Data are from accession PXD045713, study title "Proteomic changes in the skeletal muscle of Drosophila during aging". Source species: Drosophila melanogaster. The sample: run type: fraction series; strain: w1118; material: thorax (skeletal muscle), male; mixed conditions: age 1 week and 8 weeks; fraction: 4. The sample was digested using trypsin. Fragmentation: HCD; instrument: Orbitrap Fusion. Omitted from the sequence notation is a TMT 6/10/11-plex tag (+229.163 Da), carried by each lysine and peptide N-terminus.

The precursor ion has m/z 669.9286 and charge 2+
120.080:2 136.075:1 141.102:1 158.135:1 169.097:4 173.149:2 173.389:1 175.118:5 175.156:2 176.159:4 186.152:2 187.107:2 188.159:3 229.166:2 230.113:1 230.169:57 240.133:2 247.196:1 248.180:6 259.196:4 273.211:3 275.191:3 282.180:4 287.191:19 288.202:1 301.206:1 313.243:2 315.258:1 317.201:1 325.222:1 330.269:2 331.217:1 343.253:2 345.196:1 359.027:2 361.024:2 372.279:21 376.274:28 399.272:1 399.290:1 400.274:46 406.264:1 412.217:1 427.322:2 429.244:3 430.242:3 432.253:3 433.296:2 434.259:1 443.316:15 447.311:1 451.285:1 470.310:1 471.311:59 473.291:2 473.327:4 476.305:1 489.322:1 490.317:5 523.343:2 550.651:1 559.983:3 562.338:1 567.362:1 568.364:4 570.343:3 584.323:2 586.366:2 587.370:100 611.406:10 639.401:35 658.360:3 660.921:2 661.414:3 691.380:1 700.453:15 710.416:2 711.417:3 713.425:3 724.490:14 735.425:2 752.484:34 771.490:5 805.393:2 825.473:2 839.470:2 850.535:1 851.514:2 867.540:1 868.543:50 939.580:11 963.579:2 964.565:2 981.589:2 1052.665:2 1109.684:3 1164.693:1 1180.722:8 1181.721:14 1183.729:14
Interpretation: GLAPALPNK
Match confidence: very strong, 99%
Molecular formula: C56[13C]8H109N13[15N]2O15
Calculated monoisotopic mass: 1337.8437 Da
Mass error: -0.8 ppm
Cleavages seen: 8 of 8
Protein: Peroxisomal targeting signal 1 receptor (Pex5, O46085)
Organism: Drosophila melanogaster
Precursor neutral mass: 1337.843 Da
Order taken from the database: none
Annotated peaks:
m/z 587.370: y(3)
m/z 471.311: b(3)
m/z 230.169: intact tag
m/z 868.543: y(6)
m/z 400.274: b(2)
m/z 639.401: b(5)
m/z 752.484: b(6)
m/z 376.274: y(1)
m/z 372.279: a(2)
m/z 287.191: b(1)
m/z 700.453: y(4)
m/z 443.316: a(3)
m/z 724.490: a(6)
m/z 939.580: y(7)
m/z 611.406: a(5)
m/z 490.317: y(2)
m/z 771.490: y(5)
m/z 169.097: internal AP
m/z 568.364: b(4)
m/z 282.180: internal LAP
m/z 259.196: a(1)
m/z 570.343: y(3)-NH3
m/z 661.414: precursor-NH3^2
m/z 473.291: y(2)-NH3
m/z 240.133: internal APA
m/z 851.514: y(6)-NH3
m/z 963.579: b(8)
m/z 660.921: precursor-H2O^2
m/z 1052.665: y(8)
m/z 141.102: internal AP-CO